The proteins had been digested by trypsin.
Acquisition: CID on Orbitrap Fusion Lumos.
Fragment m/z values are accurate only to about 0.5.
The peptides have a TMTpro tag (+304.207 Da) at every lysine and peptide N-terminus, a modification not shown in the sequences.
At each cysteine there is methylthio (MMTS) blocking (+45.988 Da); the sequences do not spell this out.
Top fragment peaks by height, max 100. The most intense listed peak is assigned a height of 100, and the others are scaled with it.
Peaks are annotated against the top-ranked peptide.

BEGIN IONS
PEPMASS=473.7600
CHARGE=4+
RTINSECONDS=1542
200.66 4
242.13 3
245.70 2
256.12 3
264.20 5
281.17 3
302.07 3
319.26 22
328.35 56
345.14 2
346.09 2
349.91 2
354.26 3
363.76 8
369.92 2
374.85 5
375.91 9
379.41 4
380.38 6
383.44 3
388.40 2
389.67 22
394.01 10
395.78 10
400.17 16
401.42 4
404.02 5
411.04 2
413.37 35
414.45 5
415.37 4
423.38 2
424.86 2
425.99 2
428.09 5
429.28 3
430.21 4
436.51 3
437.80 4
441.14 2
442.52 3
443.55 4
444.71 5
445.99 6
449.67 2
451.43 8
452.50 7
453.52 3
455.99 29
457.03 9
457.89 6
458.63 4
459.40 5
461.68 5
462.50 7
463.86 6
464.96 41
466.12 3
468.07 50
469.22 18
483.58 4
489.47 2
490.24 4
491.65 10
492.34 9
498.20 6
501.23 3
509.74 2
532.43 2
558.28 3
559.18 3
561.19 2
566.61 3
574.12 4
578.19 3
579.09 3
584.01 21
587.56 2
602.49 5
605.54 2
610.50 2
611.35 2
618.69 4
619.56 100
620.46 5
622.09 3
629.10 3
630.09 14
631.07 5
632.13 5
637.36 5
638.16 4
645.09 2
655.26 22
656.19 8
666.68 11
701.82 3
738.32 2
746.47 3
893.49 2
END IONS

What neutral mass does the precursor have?
1891.011 Da, found by subtracting 1.00728 from the m/z and multiplying the difference by 4.

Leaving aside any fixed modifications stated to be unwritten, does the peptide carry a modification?
No modifications to list.

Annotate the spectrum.
400.17,y4
501.23,y5 +T
558.28,y6 +G
655.26,y7 +P
328.35,y7++
363.76,y8++ +A
666.68,y14++
490.24,b2 +GQ
584.01,b9++
389.67,b9+++
619.56,b10++ +A
413.37,b10+++
464.96,b12+++ +PG
656.19,y7 iso1

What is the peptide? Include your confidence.
GQAGASRPHAPGTPAGR [0.99]

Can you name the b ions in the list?
b2, b9, b10 and b12.

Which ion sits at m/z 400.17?
m/z 400.17, ion y4, the last 4 residues (PAGR), charge 1+.

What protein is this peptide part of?
Isoform 2 of ATP-dependent RNA helicase DDX54 (DDX54, Q8TDD1-2), residues 803 to 819.

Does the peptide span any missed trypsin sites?
Missed sites: 0.